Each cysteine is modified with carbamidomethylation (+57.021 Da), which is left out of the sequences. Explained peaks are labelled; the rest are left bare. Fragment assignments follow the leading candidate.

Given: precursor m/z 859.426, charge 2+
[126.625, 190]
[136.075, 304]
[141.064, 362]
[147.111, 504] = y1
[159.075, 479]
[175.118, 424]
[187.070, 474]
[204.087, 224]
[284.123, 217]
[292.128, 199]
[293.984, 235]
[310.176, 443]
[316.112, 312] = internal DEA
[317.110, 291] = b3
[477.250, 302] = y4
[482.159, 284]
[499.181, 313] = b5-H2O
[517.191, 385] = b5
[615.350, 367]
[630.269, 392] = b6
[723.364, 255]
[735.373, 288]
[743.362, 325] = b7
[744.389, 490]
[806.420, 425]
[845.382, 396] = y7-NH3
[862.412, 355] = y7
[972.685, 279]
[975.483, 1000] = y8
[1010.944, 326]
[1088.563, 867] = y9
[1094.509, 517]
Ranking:
#1 SNDEALILQQEMQAK (firm)
PTMs: none; Monoisotopic mass: 1716.8352 Da; Matched intensity: 45%; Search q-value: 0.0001; From protein: RNA helicase (TGGT1_298020, S7VTJ1); Residues: 922-936; Neutral mass: 1716.837 Da; Order not shown by the fragments: S1-D3, E4-A5, Q9-E11, M12-A14

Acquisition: The sample under study is from Toxoplasma gondii GT1. Digestion enzyme: trypsin. Acquisition was done on Q Exactive Plus.